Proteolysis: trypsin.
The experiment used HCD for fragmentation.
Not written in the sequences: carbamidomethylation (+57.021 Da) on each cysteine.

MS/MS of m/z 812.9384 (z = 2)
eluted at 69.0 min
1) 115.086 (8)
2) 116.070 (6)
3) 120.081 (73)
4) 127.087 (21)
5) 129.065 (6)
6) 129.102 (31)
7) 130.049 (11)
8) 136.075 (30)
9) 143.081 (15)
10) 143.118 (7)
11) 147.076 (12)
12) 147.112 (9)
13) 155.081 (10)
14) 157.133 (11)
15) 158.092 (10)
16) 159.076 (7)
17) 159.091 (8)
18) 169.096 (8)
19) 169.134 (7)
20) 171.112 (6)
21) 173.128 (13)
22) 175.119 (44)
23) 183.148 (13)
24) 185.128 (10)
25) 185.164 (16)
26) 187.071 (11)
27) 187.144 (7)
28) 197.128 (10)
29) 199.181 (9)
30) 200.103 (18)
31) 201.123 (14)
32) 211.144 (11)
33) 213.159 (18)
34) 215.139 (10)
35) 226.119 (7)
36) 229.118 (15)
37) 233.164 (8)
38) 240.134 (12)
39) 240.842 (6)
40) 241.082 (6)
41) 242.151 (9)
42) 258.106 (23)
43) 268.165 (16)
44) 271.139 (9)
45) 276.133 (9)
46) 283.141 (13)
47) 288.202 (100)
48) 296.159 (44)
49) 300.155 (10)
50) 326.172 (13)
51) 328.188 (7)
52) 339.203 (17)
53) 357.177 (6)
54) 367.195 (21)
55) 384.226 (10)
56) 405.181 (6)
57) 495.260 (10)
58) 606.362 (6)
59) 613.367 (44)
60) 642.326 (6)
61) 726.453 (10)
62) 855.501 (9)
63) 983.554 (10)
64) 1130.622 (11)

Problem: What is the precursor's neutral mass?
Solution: Result 1623.862 Da; calc: (m/z − 1.00728) × 2.

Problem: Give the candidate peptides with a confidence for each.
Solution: [-17.0265]-QIAAQFQEIPLDLR (prob. 99%)

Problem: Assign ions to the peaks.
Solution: y1 = 175.119, y2 = 288.202, y5 = 613.367, y6 = 726.453, y7 = 855.501, y8 = 983.554, y9 = 1130.622, b3 = 296.159, b4 = 367.195, b5 = 495.260, b6 = 642.326, y1-NH3 = 158.092, a2 = 197.128, a3 = 268.165, a4 = 339.203, int AA-CO = 115.086, int AA = 143.081, int IA-CO = 157.133, int IP-CO = 183.148, int IA = 185.128, int AQ = 200.103, int LD-CO = 201.123, int IP = 211.144, int LD = 229.118, int QE = 258.106, int AAQ = 271.139, int QF = 276.133, int PLD = 326.172, int IAAQ = 384.226, imm(F) = 120.081